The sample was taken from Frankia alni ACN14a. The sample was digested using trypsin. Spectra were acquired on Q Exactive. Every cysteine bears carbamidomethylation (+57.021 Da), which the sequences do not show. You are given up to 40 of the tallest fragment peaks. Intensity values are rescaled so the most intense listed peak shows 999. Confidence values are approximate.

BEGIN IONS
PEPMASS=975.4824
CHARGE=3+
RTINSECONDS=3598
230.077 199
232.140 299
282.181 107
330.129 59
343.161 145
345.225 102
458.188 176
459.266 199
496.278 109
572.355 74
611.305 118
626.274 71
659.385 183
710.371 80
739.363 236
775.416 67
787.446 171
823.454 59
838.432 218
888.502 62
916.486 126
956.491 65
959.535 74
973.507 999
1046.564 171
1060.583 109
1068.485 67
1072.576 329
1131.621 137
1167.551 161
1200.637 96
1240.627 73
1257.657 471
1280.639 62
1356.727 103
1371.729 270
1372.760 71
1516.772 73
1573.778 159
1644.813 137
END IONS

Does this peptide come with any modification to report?
The answer is no.

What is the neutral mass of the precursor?
Multiplying (m/z − 1.00728) by 3 gives a neutral mass of 2923.425 Da.

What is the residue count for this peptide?
It has 28 residues.

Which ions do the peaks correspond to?
232.140 is y2 | 345.225 is y3 | 459.266 is y4 | 572.355 is y5 | 659.385 is y6 | 787.446 is y7 | 916.486 is y8 | 973.507 is y9 | 1072.576 is y10 | 1200.637 is y11 | 1257.657 is y12 | 1356.727 is y13 | 1573.778 is y15 | 1644.813 is y16 | 230.077 is b2 | 343.161 is b3 | 458.188 is b4 | 626.274 is b6 | 739.363 is b7 | 838.432 is b8 | 1068.485 is b10 | 1167.551 is b11 | 1280.639 is b12 | 1240.627 is y12-NH3 | 282.181 is PAL internal | 330.129 is VDD internal | 496.278 is PALVD internal | 611.305 is PALVDD internal

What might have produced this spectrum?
{"NDLDPALVDDVIAGCVGQVGEQSLNIGR": "99%"}

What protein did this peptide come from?
3-ketoacyl-CoA thiolase (Thiolase I, acetyl-CoA transferase) (fadA, Q0RG14), residues 43 to 70.

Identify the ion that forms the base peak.
Assignment for m/z 973.507: y9, i.e. the last 9 residues (GEQSLNIGR), charge 1+.